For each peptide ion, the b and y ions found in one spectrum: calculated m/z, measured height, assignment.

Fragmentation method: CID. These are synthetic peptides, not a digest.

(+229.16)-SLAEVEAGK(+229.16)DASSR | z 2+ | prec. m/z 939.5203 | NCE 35
317.202 6 b1
420.220 65 y4
430.286 12 b2
501.323 18 b3
535.247 6 y5
624.841 6 y10(2+)
630.366 35 b4
729.434 35 b5
852.464 18 b13(2+)
858.477 47 b6
892.505 6 y6
929.514 12 b7
949.526 12 y7
1020.564 41 y8
1149.606 24 y9
1248.675 29 y10
1343.793 12 b9
1377.717 12 y11
1448.754 12 y12
1458.820 100 b10
1561.838 6 y13
1703.922 12 b13

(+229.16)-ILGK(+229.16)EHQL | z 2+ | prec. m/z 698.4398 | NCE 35
260.160 1 y2
343.254 16 b1
397.219 5 y3
435.812 3 b4(2+)
442.264 1 y5(2+)
456.338 9 b2
500.334 15 b5(2+)
513.360 3 b3
526.262 3 y4
527.316 4 y7(2+)
568.863 54 b6(2+)
632.893 100 b7(2+)
870.618 4 b4
883.520 3 y5
940.541 17 y6
999.660 11 b5
1053.625 23 y7
1136.719 3 b6

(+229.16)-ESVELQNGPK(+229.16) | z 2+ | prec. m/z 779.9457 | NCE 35
359.213 14 b1
376.276 3 y1
446.245 4 b2
473.328 46 y2
530.350 5 y3
545.313 5 b3
644.393 12 y4
674.356 16 b4
772.451 4 y5
787.440 5 b5
885.536 13 y6
915.498 7 b6
1014.578 8 y7
1029.541 8 b7
1086.563 100 b8
1113.646 1 y8
1183.616 3 b9
1200.679 12 y9

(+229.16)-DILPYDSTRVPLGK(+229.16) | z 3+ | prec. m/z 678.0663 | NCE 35
273.694 4 y3(2+)
322.221 2 y4(2+)
376.276 8 y1
449.805 2 y6(2+)
500.329 3 y7(2+)
543.845 100 y8(2+)
546.381 7 y3
571.365 51 b3
601.359 4 y9(2+)
643.434 57 y4
645.848 14 b9(2+)
682.890 2 y10(2+)
695.382 5 b10(2+)
731.417 39 y11(2+)
742.502 23 y5
743.909 10 b11(2+)
787.959 14 y12(2+)
828.962 2 b13(2+)
831.481 7 b5
844.501 19 y13(2+)
946.508 65 b6
1033.540 3 b7
1086.683 3 y8
1134.588 2 b8
1461.826 4 y11

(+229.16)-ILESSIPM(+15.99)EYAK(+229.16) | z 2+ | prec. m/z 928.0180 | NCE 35
343.254 12 b1
376.276 10 y1
447.313 8 y2
456.338 12 b2
585.381 29 b3
610.376 17 y3
672.413 14 b4
739.419 4 y4
759.445 40 b5
872.529 98 b6
886.454 1 y5
969.582 2 b7
983.507 100 y6
1096.591 9 y7
1116.617 1 b8
1183.623 9 y8
1245.660 6 b9
1270.655 17 y9
1399.698 9 y10
1408.723 3 b10
1479.760 7 b11
1512.782 12 y11

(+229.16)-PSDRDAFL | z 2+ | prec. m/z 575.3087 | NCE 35
279.170 6 y2
343.195 12 b4(2+)
400.709 100 b5(2+)
414.255 6 b2
436.227 14 b6(2+)
509.761 57 b7(2+)
529.282 72 b3
621.336 64 y5
685.383 2 b4
736.362 2 y6
800.410 1 b5
823.394 4 y7
871.447 3 b6
1018.516 3 b7